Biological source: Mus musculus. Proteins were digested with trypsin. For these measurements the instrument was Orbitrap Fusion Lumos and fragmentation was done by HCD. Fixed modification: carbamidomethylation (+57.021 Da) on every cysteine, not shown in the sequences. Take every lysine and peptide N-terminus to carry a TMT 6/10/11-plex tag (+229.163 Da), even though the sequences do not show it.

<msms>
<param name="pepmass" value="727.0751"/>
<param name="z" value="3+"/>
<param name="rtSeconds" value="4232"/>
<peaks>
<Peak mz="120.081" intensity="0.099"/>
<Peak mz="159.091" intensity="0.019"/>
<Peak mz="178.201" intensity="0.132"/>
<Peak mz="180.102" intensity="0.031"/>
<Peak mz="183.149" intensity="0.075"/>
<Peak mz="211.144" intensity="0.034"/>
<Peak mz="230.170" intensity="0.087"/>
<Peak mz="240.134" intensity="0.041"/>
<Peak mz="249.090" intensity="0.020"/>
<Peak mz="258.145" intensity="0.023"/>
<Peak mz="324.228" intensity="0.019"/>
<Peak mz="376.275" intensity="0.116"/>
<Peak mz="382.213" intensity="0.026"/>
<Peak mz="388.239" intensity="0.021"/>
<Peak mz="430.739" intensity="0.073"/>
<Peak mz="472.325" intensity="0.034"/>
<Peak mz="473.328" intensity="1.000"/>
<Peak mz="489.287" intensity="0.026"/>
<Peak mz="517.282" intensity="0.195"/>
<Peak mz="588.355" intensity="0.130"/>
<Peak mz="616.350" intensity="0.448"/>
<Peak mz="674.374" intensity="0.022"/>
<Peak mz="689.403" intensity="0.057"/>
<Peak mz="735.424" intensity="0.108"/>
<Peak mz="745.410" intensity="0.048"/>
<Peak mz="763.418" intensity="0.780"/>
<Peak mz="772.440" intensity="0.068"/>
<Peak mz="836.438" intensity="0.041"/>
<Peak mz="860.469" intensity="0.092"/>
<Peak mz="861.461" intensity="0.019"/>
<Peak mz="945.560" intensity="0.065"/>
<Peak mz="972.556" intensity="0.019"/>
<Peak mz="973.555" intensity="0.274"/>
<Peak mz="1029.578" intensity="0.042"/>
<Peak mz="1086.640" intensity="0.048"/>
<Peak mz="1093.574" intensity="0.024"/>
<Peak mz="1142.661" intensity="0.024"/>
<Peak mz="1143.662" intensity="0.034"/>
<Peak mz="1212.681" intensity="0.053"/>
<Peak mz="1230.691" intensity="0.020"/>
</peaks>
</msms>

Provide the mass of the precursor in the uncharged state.
2178.203 Da, the result of (m/z minus 1.00728) times 3.

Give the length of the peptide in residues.
Residues: 16.

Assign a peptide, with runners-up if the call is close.
- GTEVFPILGSLM[Oxidation]TDPK (99%)

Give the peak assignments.
imm. F: 120.081
internal PI-CO: 183.149
internal PI: 211.144
tag ion: 230.170
internal LGS-H2O: 240.134
internal M[Oxidation]T: 249.090
internal LGS: 258.145
internal PIL: 324.228
y1: 376.275
b2: 388.239
y2: 473.328
a3: 489.287
b3: 517.282
y3: 588.355
b4: 616.350
y4: 689.403
a5: 735.424
b5-H2O: 745.410
b5: 763.418
y5-CH4SO: 772.440
y5: 836.438
b6: 860.469
a7: 945.560
y7-CH4SO: 972.556
b7: 973.555
y8-CH4SO: 1029.578
b8: 1086.640
y8: 1093.574
y9-CH4SO: 1142.661
b9: 1143.662
b10-H2O: 1212.681
b10: 1230.691

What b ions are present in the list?
b2, b3, b4, b5, b6, b7, b8, b9 and b10.

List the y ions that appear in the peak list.
y1, y2, y3, y4, y5 and y8.

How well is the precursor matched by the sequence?
Error in ppm: +1.0 (calculated m/z 727.0743).